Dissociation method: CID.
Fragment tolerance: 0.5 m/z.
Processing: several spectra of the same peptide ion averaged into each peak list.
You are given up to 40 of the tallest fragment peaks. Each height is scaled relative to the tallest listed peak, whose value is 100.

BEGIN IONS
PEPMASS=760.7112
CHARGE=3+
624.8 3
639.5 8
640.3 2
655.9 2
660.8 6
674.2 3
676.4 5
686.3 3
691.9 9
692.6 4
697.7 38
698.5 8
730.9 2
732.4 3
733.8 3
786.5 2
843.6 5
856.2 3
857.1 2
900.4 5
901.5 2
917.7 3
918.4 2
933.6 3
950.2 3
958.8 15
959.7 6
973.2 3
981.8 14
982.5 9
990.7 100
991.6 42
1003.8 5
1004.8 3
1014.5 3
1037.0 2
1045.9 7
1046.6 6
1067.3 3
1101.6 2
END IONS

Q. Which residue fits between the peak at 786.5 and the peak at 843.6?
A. Observed 57.1, residue mass 57.0, matched to glycine (G).

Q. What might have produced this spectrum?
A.
#1 TAQPGDHILVM[Oxidation]SNGGFGGIHQK - 99%

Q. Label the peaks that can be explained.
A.
639.5	y6
786.5	y7
843.6	y8
900.4	y9
901.5	y9 M+1
981.8	y19-18^2
990.7	y19^2
1101.6	y11

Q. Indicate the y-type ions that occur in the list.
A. y6, y7, y8, y9, y11 and y19.